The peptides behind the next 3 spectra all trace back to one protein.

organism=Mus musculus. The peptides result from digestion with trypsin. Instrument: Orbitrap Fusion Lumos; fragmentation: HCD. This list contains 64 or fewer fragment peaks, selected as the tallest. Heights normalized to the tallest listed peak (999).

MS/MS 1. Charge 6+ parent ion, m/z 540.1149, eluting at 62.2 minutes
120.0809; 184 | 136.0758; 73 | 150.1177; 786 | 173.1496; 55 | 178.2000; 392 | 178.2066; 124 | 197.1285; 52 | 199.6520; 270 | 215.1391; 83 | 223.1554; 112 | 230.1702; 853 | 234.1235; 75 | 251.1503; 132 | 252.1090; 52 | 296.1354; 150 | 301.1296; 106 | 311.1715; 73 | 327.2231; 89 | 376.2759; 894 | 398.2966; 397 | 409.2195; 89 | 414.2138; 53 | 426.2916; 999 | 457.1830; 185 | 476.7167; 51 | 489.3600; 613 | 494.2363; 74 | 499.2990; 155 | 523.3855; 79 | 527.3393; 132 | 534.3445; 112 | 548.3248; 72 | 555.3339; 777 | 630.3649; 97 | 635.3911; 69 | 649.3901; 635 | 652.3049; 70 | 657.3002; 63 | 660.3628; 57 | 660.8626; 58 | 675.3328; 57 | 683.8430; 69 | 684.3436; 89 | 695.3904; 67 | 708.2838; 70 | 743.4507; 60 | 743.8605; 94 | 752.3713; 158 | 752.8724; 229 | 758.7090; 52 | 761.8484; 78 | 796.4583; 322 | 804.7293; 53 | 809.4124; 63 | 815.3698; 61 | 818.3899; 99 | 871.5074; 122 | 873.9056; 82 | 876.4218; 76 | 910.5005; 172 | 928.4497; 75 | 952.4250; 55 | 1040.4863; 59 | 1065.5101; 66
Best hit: (tmt)-PVELGTHLQDYHIHGFDHNFC(cam)LK(tmt) [very high]
What each peak is: 120.0809 immonium F, 136.0758 immonium Y, 223.1554 int. HL-CO, 230.1702 tag ion, 251.1503 int. HL, 252.1090 int. HN, 296.1354 int. GTH, 301.1296 int. YH, 327.2231 b1, 376.2759 y1, 398.2966 a2, 409.2195 int. LGTH, 414.2138 int. YHI, 426.2916 b2, 457.1830 int. HGFD, 489.3600 y2, 494.2363 int. HLQD, 527.3393 a3, 555.3339 b3, 649.3901 y3, 660.3628 b10 2+, 660.8626 b10 2+ isotope, 675.3328 y9-NH3 2+, 683.8430 y9 2+, 684.3436 y9 2+ isotope, 743.8605 y10-NH3 2+, 752.3713 y10 2+, 752.8724 y10 2+ isotope, 796.4583 y4, 910.5005 y5

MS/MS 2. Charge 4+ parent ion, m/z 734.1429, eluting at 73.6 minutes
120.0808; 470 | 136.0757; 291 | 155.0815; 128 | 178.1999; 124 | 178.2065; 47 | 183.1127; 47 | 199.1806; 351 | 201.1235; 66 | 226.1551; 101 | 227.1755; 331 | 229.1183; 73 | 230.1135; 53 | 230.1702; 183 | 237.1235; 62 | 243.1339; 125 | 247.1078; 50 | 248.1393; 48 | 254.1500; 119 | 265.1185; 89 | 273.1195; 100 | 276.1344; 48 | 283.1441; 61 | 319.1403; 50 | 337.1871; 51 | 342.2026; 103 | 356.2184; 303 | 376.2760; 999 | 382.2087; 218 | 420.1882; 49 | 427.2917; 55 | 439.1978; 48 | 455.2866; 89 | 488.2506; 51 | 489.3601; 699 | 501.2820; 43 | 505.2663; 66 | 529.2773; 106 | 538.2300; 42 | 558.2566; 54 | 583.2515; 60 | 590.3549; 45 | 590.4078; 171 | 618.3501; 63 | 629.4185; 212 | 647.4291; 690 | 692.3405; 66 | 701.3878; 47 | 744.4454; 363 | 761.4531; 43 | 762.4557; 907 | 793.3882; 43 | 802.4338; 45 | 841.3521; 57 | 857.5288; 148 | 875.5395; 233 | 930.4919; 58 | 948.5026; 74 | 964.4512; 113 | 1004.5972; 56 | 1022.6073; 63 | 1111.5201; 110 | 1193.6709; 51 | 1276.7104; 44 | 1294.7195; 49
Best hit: ILEVYTTQPGVQFYTGNFLDGTLK(tmt) [very high]
What each peak is: 120.0808 immonium F, 136.0757 immonium Y, 155.0815 int. PG, 199.1806 a2, 201.1235 int. EV-CO, 227.1755 b2, 229.1183 int. EV, 230.1135 int. TQ, 230.1702 tag ion, 237.1235 int. YT-CO, 243.1339 int. LE, 247.1078 int. YT-H2O, 248.1393 int. QF-CO, 254.1500 int. PGV, 265.1185 int. YT, 273.1195 int. TGN, 276.1344 int. QF, 319.1403 int. GNF, 342.2026 int. LEV, 356.2184 b3, 376.2760 y1, 382.2087 int. QPGV, 420.1882 int. TGNF, 427.2917 a4, 439.1978 int. QFY, 455.2866 b4, 489.3601 y2, 505.2663 int. LEVY, 529.2773 int. PGVQF, 590.3549 a5, 590.4078 y3, 618.3501 b5, 629.4185 y4-H2O, 647.4291 y4, 692.3405 int. PGVQFY, 701.3878 b6-H2O, 744.4454 y5-H2O, 762.4557 y5, 802.4338 b7-H2O, 857.5288 y6-H2O, 875.5395 y6, 930.4919 b8-H2O, 948.5026 b8, 1004.5972 y7-H2O, 1022.6073 y7, 1193.6709 y9, 1276.7104 y10-H2O, 1294.7195 y10

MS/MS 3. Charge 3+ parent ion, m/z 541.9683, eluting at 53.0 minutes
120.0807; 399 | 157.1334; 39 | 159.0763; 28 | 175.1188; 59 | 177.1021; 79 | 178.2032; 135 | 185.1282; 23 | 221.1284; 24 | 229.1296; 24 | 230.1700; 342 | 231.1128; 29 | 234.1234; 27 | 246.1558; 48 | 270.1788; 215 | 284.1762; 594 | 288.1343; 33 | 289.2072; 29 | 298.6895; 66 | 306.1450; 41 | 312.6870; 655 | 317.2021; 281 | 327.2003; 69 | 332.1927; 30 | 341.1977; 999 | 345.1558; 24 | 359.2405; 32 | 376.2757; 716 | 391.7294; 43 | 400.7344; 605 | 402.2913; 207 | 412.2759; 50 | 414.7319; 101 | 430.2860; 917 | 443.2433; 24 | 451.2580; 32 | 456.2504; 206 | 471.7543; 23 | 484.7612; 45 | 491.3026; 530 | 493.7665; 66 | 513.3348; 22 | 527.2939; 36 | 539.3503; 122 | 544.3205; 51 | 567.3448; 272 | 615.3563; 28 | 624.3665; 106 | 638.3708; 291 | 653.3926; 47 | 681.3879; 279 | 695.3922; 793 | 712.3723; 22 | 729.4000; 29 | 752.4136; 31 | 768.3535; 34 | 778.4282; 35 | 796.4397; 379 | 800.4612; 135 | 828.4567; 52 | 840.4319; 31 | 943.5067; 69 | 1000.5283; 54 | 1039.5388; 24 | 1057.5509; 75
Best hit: (tmt)-SLHGGFTGFDK(tmt) [very high]
What each peak is: 120.0807 immonium F, 159.0763 int. TG, 230.1700 tag ion, 246.1558 y2 2+, 284.1762 b3 2+, 288.1343 int. GFT-H2O, 289.2072 a1, 306.1450 int. GFT, 312.6870 b4 2+, 317.2021 b1, 332.1927 b5-H2O 2+, 341.1977 b5 2+, 376.2757 y1, 402.2913 a2, 412.2759 b2-H2O, 414.7319 b6 2+, 430.2860 b2, 456.2504 b7-H2O 2+, 484.7612 b8-H2O 2+, 491.3026 y2, 493.7665 b8 2+, 539.3503 a3, 567.3448 b3, 624.3665 b4, 638.3708 y3, 653.3926 a5, 681.3879 b5, 695.3922 y4, 778.4282 y5-H2O, 796.4397 y5, 800.4612 a6, 828.4567 b6, 943.5067 y6, 1000.5283 y7, 1039.5388 y8-H2O, 1057.5509 y8

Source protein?
Galactose mutarotase (Galm, Q8K157).

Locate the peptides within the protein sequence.
SLHGGFTGFDK (105-115), PVELGTHLQDYHIHGFDHNFCLK (227-249), ILEVYTTQPGVQFYTGNFLDGTLK (268-291).

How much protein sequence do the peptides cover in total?
58 of the 342 residues, or 17%.